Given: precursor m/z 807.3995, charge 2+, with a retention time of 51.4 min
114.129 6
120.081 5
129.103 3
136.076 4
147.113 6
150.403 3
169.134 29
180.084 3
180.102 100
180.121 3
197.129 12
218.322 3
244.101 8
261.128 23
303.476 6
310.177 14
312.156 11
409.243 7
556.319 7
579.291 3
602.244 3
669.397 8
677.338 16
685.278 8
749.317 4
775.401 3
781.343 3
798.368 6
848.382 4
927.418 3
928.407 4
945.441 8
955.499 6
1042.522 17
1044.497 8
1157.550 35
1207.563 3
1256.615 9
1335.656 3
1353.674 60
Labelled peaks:
147.11 → y1
310.18 → y2
409.24 → y3
556.32 → y4
669.40 → y5
955.50 → y8
1042.52 → y9
1157.55 → y10
1256.62 → y11
1353.67 → y12
677.34 → y12++
261.13 → b2
129.10 → y1-H2O
1335.66 → y12-H2O
197.13 → b2-CH4SO
775.40 → parent-CH4SO++
312.16 → int(PVD)
120.08 → F immonium
136.08 → Y immonium
Proposed peptide: LM[Oxidation]PVDSGNDLFVYK
Match probability: 99%
Mods: oxidation on M2 | Calculated mass: 1612.7807 Da | Intensity explained: 54% | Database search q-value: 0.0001 | Protein's organism: Drosophila melanogaster | Measured neutral mass: 1612.784 Da

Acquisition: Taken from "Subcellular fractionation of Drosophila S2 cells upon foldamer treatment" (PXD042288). This one is from Drosophila melanogaster. Experimental condition: material: cultured cells; medium: Schneider's Drosophila medium; time: 48 h. Cleavage enzyme: trypsin. Acquisition details: instrument Q Exactive HF, fragmentation HCD.